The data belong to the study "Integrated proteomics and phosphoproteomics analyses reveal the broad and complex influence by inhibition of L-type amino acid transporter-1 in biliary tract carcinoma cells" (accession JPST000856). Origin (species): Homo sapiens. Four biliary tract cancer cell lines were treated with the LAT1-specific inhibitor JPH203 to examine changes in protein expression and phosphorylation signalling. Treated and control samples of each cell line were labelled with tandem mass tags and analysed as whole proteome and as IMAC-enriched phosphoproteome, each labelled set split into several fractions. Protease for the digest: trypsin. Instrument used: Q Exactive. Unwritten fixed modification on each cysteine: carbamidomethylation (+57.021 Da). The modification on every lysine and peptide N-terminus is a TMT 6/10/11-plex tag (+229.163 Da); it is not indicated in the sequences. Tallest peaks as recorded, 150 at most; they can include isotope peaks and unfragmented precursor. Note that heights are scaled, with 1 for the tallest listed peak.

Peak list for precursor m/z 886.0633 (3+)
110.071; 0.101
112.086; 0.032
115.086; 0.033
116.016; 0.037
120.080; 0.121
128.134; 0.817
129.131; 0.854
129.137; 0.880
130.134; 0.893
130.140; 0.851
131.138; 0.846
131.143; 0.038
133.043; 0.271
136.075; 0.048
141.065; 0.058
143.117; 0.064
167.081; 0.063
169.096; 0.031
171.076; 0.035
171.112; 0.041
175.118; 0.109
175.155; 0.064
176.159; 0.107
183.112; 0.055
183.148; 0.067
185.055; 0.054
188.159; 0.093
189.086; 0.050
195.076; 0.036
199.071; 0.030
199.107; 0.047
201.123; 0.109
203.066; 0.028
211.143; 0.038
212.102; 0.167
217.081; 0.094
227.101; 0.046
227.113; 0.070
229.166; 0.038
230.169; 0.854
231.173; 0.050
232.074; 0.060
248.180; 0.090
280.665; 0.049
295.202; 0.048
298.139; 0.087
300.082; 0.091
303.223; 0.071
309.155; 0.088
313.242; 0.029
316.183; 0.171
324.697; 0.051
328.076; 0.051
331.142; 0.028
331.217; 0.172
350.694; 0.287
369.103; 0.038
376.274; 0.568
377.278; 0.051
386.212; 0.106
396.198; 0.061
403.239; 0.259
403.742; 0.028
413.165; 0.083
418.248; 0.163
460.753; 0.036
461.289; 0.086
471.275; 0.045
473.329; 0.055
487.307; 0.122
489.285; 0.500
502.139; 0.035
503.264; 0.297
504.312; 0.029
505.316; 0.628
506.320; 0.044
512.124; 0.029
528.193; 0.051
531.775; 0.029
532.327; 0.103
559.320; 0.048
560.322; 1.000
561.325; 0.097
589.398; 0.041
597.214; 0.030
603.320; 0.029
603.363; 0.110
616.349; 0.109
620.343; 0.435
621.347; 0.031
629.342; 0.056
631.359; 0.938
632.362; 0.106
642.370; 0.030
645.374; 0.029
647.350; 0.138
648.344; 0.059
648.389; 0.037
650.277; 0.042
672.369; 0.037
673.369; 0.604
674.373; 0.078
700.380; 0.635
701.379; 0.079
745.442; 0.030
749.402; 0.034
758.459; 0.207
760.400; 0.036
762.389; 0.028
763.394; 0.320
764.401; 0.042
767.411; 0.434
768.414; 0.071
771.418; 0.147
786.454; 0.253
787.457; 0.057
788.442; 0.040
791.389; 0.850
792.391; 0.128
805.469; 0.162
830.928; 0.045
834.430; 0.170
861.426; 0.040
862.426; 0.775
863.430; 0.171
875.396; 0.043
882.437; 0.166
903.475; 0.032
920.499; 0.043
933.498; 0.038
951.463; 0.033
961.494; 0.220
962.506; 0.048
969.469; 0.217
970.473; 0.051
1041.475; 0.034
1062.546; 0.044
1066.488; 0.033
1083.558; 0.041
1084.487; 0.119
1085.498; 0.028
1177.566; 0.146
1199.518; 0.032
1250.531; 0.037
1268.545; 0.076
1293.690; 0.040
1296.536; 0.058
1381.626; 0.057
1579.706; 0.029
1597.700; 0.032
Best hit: TSAAACAVTDLS[Phospho]DDSDFDEK (confidence 99%)
Modifications: phosphorylation on S12
Chemical formula: C101[13C]8H173N24[15N]2O46PS
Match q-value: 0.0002
From protein: Something about silencing protein 10 (UTP3, Q9NQZ2)
Residues: 354-373
Order not fixed by the main ion series: L11-S12
Annotated peaks:
  120.080 immonium F
  128.134 tag reporter
  129.131 tag reporter
  129.137 tag reporter
  130.134 tag reporter
  130.140 tag reporter
  131.138 tag reporter
  131.143 tag reporter
  133.043 immonium C(cam)
  143.117 internal AV-CO
  171.112 internal AV
  183.112 internal VT-H2O
  185.055 internal DS-H2O
  189.086 internal TD-CO
  199.071 internal TD-H2O
  201.123 internal VT
  203.066 internal DS
  217.081 internal TD
  230.169 tag ion
  231.173 tag ion M+1
  232.074 internal AC
  303.223 a1
  331.142 internal CAV
  331.217 b1
  376.274 y1
  377.278 y1 M+1
  418.248 b2
  461.289 a3
  471.275 b3-H2O
  487.307 y2-H2O
  489.285 b3
  505.316 y2
  506.320 y2 M+1
  532.327 a4
  560.322 b4
  561.325 b4 M+1
  603.320 y3-NH3
  603.363 a5
  620.343 y3
  621.347 y3 M+1
  631.359 b5
  632.362 b5 M+1
  749.402 y4-H2O
  763.394 a6
  764.401 a6 M+1
  767.411 y4
  768.414 y4 M+1
  791.389 b6
  792.391 b6 M+1
  834.430 a7
  862.426 b7
  863.430 b7 M+1
  882.437 y5
  933.498 a8
  951.463 y6-H2O
  961.494 b8
  962.506 b8 M+1
  969.469 y6
  970.473 y6 M+1
  1062.546 b9
  1066.488 y7-H2O
  1084.487 y7
  1085.498 y7 M+1
  1177.566 b10
  1199.518 y8
  1268.545 y9-H3PO4
  1381.626 y10-H3PO4
  1597.700 y12-H3PO4